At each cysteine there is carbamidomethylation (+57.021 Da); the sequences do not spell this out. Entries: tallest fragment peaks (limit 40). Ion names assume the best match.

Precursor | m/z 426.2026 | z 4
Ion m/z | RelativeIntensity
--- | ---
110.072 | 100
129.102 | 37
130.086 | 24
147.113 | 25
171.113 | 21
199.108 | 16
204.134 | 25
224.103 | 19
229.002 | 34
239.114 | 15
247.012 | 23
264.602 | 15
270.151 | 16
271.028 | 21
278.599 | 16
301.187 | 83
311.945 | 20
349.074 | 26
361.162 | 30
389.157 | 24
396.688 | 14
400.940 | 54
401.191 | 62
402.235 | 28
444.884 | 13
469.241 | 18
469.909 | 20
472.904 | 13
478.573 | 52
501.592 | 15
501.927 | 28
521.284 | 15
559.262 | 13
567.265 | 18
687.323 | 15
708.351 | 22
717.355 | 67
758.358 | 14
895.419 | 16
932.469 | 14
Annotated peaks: Imm-H at 110.072, y(1)-H2O at 129.102, y(1)-NH3 at 130.086, y(1) at 147.113, a(2) at 171.113, b(2) at 199.108, y(2) at 204.134, y(5)²⁺ at 270.151, y(3) at 301.187, y(15)⁴⁺ at 400.940, y(15)⁴⁺ 13C at 401.191, y(4) at 402.235, y(5)-H2O at 521.284, b(6)-H3PO4 at 559.262, y(9) at 932.469
Putative IDs: {"TPS[Phospho]GPHLGQAHHTPGK": "75%", "T[Phospho]PSGPHLGQAHHTPGK": "25%"}
These differ only in where the modification sits.
Taxon: Mus musculus
Neutral mass: 1700.781 Da

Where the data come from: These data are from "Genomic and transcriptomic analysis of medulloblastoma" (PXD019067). Sample: Mus musculus. Peptides were produced with trypsin as the protease. Source instrument: LTQ Orbitrap Elite.